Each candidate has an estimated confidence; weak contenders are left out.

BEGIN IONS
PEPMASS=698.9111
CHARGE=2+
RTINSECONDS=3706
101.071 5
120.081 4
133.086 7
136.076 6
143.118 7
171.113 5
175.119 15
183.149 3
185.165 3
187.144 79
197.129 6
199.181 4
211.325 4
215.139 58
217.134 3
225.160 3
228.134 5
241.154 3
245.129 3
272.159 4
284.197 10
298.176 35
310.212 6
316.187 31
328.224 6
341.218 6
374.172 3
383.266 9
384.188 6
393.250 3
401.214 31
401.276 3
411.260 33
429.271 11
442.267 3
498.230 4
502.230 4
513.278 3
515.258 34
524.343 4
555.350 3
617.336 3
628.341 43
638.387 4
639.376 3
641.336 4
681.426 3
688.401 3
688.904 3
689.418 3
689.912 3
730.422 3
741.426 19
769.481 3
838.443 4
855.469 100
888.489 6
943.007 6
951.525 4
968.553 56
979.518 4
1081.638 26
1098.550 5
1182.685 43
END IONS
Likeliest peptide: TLTLINLLNPER
Certainty: 99%
Mods: none; Monoisotopic mass: 1395.8086 Da; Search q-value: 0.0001; Protein: Sll0456 protein (sll0456, Q55184); Residues: 98-109
Fragment annotation:
y1: 175.119
a2: 187.144
b2-H2O: 197.129
b2: 215.139
int IN: 228.134
b3-H2O: 298.176
int LTL-H2O: 310.212
b3: 316.187
int LTL: 328.224
int LIN: 341.218
y3-NH3: 384.188
y3: 401.214
a4: 401.276
b4-H2O: 411.260
b4: 429.271
int TLIN: 442.267
y4-NH3: 498.230
y4: 515.258
b5-H2O: 524.343
y5: 628.341
b6-H2O: 638.387
b6-NH3: 639.376
parent-H2O^2: 689.912
y6: 741.426
b7: 769.481
y7-NH3: 838.443
y7: 855.469
y8-NH3: 951.525
y8: 968.553
y9: 1081.638
y10: 1182.685

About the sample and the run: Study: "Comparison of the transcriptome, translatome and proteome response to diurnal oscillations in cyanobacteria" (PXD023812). Species: Synechocystis sp. PCC 6803 substr. GT-I. Conditions of this sample: strain: PCC 6803 substrain GT-I; material: cells; medium: BG-11; setting: turbidostat photobioreactor, artificial day-night light regime, 7% CO2. Digestion of the proteins employed trypsin. Precursors were fragmented using HCD; instrument: Q Exactive HF.